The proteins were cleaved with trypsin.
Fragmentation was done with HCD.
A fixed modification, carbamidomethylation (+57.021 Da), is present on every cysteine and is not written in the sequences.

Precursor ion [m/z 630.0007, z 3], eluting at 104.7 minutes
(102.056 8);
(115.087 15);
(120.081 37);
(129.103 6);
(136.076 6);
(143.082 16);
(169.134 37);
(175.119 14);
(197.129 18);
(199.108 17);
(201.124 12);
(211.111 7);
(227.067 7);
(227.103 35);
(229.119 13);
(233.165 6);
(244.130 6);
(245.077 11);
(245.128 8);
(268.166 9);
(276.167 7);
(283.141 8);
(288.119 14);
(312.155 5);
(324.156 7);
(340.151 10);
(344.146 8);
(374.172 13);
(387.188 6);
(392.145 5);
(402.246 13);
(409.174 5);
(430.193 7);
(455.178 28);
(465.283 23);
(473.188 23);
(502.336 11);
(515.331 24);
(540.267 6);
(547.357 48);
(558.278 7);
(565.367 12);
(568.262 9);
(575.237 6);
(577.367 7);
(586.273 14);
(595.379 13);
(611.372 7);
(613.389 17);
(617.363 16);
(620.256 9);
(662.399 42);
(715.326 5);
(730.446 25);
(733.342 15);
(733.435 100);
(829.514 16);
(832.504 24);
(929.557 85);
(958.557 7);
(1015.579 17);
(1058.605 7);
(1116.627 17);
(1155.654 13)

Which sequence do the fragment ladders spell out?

From precursor m/z 630.0007 and charge 3+, the neutral mass comes to 1886.980 Da.

y-ion ladder, read starting at the C-terminus, from H2O plus a proton (19.018):
y1 175.119: +156.101 = R
y3 402.246: +227.127 = a gap (could be A + R, or L/I + N, or Q + V, in either order)
y4 515.331: +113.085 = L/I
y5 662.399: +147.068 = F
y6 733.435: +71.036 = A
y7 832.504: +99.069 = V
y8 929.557: +97.053 = P
y9 1058.605: +129.048 = E
y10 1155.654: +97.049 = P
Between the last y ion and the whole peptide (MH+): 732.33 = a gap of unknown composition

b series, read from the N-terminus, starting from a proton (1.007):
b2 245.077: +244.070 = a gap (could be D + E, or M(+15.99) + P, in either order)
b4 473.188: +228.111 = a gap (could be D + L/I, or E + V, or M + P, in either order)
b5 586.273: +113.085 = L/I
b6 733.342: +147.069 = F

That gives [244.070][228.111]LFPEPVAFL[227.127]R; these steps do not settle the rest. I and L are not distinguished.

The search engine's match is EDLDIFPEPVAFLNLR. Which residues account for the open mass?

- ED: calculated 244.070, observed 244.070
- LD: calculated 228.111, observed 228.111
- NL: calculated 227.127, observed 227.127
The peptide's calculated mass is 1886.978 Da.

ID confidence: 99%
Peak annotations: 733.435 y6, 929.557 y8, 662.399 y5, 120.081 Imm-F, 169.134 internal PV-CO, 227.103 internal PE, 455.178 b4-H2O, 832.504 y7, 515.331 y4, 473.188 b4, 465.283 y8++, 197.129 internal PV, 199.108 internal PE-CO, 733.342 b6, 175.119 y1, 586.273 b5, 229.119 internal DL, 1155.654 y10, 402.246 y3, 374.172 internal FPE, 201.124 internal DL-CO, 245.077 b2, 340.151 b3-H2O, 268.166 internal PVA, 568.262 b5-H2O, 102.056 a1, 344.146 internal DLD, 245.128 internal FP, 1058.605 y9, 558.278 a5, 227.067 b2-H2O, 324.156 internal PEP, 715.326 b6-H2O